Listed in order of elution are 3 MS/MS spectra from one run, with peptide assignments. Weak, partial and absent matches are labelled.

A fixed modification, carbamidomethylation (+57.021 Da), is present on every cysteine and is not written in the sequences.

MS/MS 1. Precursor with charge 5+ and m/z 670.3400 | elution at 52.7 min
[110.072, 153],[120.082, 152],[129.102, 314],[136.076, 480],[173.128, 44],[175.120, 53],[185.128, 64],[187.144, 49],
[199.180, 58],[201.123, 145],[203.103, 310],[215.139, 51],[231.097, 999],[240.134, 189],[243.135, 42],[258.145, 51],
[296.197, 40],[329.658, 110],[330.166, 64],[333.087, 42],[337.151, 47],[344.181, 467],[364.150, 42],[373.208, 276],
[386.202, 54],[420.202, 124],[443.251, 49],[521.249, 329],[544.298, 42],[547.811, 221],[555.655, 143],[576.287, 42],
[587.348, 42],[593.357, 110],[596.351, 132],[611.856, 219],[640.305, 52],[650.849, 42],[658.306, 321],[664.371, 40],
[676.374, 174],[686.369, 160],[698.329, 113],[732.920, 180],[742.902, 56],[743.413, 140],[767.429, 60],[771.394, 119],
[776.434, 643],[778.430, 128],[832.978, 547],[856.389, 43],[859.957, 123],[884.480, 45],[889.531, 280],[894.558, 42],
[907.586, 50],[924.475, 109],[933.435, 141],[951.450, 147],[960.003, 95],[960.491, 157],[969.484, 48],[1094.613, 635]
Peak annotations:
136.076: Y immonium
129.102: y1-H2O
373.208: y3
686.369: y12^2
110.072: H immonium
120.082: F immonium
951.450: b9
933.435: b9-H2O
778.430: y14^2
859.957: y15^2
924.475: y16^2
960.003: y17^2
330.166: b6-NH3^2
742.902: y13^2
258.145: y2-H2O
364.150: int(YAE)
576.287: b11^2
650.849: y11^2
Candidate sequences:
1. GDRVFTSSTISGGYAEYALAADHTVYKLPEK as its M+1 isotope (confidence 90%)
Elemental formula: C150H228N38O49 | Matched intensity: 25% | Source protein: Quinone oxidoreductase (CRYZ, Q08257)

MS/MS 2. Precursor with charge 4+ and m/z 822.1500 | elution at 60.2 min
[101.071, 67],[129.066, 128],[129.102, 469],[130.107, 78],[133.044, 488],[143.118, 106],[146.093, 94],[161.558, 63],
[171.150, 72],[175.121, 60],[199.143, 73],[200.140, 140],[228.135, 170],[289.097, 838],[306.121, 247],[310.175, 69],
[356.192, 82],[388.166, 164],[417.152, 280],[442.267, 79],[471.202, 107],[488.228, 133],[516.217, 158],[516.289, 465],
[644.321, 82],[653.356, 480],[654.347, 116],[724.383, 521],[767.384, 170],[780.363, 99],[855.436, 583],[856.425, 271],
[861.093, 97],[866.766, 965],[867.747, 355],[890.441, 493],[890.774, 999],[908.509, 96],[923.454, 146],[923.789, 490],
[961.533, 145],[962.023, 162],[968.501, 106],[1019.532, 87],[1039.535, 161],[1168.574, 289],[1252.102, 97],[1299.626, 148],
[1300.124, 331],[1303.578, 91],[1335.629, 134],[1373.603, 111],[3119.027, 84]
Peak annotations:
890.774: y25^3 13C
866.766: y24^3
289.097: b3
855.436: y8
724.383: y7
890.441: y25^3
923.789: b26^3 13C
133.044: C(cam) immonium
653.356: y6
516.289: y5
1300.124: y24^2 13C
1168.574: y11
417.152: b4
228.135: int(QV)
388.166: int(CQV)
1039.535: y10
516.217: b5
1299.626: y24^2
923.454: b26^3
961.533: y18^2
200.140: int(QV-CO)
488.228: a5
129.066: b2
968.501: y9
442.267: int(EAIK)
199.143: int(VV)
171.150: int(VV-CO)
101.071: a2
175.121: y1
Candidate sequences:
1. AGCQVVAPSDMMDGRVEAIKEALMAHGLGNR as its M+2 isotope (confidence 99%)
Elemental formula: C135H227N43O44S4 | Matched intensity: 73% | Source protein: Delta-aminolevulinic acid dehydratase (ALAD, P13716)

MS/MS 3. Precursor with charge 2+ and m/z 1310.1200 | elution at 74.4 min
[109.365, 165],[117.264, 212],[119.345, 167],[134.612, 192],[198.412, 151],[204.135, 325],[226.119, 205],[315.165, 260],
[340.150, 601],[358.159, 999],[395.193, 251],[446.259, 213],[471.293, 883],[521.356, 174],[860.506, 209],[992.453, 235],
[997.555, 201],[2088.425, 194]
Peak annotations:
358.159: b3
340.150: b3-H2O
204.135: y2
315.165: y3-H2O
446.259: y4
860.506: y8
997.555: y9
Candidate sequences:
1. ELDMFPDYGYGWFHTSLILEGK as its M+1 isotope (confidence 60%)

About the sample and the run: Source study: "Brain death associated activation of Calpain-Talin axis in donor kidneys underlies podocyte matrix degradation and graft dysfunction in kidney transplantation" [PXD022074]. Species: Homo sapiens. The sample: run type: fraction series; material: kidney cortex biopsy, pooled; fraction: gel slice 16. The peptides result from digestion with trypsin. Analysis was carried out on Q Exactive HF.